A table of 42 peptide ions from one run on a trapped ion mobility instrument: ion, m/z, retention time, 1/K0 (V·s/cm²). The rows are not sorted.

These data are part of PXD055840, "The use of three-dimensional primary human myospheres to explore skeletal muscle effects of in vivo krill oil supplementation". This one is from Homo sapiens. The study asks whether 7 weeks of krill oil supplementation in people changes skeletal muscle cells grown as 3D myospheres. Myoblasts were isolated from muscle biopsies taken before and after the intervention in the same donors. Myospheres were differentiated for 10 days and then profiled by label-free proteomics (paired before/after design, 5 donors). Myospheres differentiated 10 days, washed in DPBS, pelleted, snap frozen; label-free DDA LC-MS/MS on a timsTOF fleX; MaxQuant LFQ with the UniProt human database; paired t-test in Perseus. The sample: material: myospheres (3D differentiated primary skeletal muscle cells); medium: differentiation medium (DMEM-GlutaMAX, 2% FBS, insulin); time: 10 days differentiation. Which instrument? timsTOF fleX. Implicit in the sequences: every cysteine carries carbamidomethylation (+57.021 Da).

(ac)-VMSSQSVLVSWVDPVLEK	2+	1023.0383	38.9	1.151
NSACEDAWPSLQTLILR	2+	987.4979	40.7	1.142
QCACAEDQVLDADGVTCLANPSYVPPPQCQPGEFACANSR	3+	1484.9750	33.4	1.197
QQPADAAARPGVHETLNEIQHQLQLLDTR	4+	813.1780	34.0	0.959
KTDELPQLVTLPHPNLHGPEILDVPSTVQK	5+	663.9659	33.3	0.922
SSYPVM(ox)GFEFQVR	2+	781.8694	31.6	0.989
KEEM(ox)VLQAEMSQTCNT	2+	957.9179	19.6	1.075
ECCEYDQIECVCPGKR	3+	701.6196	18.7	0.885
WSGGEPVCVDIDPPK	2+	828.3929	28.1	1.002
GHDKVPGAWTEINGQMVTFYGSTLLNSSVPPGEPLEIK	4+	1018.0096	40.1	0.992
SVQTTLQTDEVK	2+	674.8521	16.0	0.946
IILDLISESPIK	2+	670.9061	37.5	0.969
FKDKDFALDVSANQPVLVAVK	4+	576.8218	30.4	0.862
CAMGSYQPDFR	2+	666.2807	21.1	0.900
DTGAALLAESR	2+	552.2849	20.8	0.859
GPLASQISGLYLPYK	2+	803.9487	34.5	1.036
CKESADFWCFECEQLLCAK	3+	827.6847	34.4	0.909
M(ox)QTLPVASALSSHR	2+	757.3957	22.4	1.000
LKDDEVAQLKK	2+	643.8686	9.7	0.905
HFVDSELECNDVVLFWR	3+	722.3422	36.6	0.930
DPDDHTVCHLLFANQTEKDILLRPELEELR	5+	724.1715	34.5	0.952
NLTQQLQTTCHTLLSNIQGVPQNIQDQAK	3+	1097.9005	36.3	1.076
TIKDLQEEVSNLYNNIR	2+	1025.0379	36.9	1.165
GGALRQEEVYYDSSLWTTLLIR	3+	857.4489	40.9	0.944
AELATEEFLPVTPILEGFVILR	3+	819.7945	42.1	1.044
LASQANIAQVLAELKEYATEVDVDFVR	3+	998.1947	42.1	1.137
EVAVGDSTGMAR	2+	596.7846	12.9	0.859
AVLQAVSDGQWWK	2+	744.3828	33.0	0.978
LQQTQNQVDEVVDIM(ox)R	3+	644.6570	24.5	0.857
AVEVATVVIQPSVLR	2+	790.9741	33.0	1.102
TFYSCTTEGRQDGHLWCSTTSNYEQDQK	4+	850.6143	21.0	1.004
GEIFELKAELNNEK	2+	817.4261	41.6	1.036
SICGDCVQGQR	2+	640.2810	9.2	0.872
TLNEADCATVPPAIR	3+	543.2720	22.2	0.858
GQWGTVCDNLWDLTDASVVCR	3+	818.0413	39.6	1.008
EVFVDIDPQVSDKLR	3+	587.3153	29.9	0.854
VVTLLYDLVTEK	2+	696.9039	39.4	0.976
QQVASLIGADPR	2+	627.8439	22.0	0.920
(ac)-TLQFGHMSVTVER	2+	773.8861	22.9	0.977
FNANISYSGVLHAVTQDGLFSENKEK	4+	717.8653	35.3	0.951
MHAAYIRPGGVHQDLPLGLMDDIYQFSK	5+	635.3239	36.1	0.928
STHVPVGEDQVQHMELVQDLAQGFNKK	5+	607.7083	31.6	0.885